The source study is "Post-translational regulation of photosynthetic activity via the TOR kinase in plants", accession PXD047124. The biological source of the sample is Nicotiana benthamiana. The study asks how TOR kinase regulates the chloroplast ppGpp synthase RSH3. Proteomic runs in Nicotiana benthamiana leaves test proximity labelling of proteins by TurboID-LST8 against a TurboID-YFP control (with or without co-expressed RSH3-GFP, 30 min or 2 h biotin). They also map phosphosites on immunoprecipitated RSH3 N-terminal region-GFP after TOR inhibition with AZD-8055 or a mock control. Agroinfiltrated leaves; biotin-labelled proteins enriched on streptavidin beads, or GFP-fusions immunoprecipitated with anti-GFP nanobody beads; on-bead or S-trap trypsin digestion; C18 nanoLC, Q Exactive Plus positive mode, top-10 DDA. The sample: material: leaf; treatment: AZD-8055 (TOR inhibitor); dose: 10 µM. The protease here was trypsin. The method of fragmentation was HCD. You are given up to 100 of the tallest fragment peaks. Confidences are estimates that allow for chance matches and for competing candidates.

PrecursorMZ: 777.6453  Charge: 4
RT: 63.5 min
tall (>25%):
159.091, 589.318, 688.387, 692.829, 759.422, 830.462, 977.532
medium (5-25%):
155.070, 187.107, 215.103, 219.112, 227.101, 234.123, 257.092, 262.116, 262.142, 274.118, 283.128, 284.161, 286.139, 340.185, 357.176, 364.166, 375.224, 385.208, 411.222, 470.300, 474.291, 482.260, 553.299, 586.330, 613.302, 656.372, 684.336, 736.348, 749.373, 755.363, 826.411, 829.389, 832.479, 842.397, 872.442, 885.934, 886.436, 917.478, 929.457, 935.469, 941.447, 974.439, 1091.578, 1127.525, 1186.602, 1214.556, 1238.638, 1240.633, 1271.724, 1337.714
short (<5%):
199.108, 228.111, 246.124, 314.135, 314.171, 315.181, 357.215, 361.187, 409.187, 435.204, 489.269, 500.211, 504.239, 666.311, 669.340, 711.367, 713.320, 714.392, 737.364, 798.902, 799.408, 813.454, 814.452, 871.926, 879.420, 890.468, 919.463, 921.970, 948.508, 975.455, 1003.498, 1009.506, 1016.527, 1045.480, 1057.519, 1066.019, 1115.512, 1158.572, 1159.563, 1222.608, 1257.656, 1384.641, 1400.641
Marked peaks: 262.14 = y2 +DK; 375.22 = y3 +L; 474.29 = y4 +V; 589.32 = y5 +D; 688.39 = y6 +V; 759.42 = y7 +A; 830.46 = y8 +A; 977.53 = y9 +F; 489.27 = y9^2; 1091.58 = y10 +N; 1238.64 = y11 +F; 1337.71 = y12 +V; 274.12 = b2 +WS; 500.21 = b4 +PE; 613.30 = b5 +L; 684.34 = b6 +A; 755.36 = b7 +A; 826.41 = b8 +A; 1214.56 = b11 +C(+57.02)EV; 1400.64 = b12 +W; 829.39 = b14^2 +KE; 885.93 = b15^2 +I; 935.47 = b16^2 +V; 1066.02 = b18^2 +FN; 357.22 = y3-H2O; 737.36 = b7-H2O; 1057.52 = b18-NH3^2; 246.12 = a2; 187.11 = internal-VD-CO; 199.11 = internal-PE-CO; 215.10 = internal-VD; 219.11 = internal-FA; 227.10 = internal-PE; 286.14 = internal-AVD; 314.14 = internal-SPE; 314.17 = internal-ELA; 315.18 = internal-WK; 340.19 = internal-PEL; 357.18 = internal-AAVD; 361.19 = internal-VFN; 385.21 = internal-ELAA; 409.19 = internal-FNF; 411.22 = internal-PELA; 470.30 = internal-KEIV; 482.26 = internal-PELAA; 553.30 = internal-PELAAA; 159.09 = imm. W; 886.44 = b15^2 iso1
Putative IDs: {"WSPELAAAC(+57.02)EVWKEIVFNFAAVDVLDK": "secure"}
Elemental formula: C145H215N33O41S; Calculated monoisotopic mass: 3106.5474 Da; Precursor error: +1.5 ppm; Explained intensity: 66%; Bonds covered: 20 of 26; Protein: Ribulose bisphosphate carboxylase large chain (rbcL, Q3C1J4); Residues: 451-477; Observed mass: 3106.552 Da; Order taken from the database: W1-S2, P3-E4, C9-V11, K13-E14, D26-K27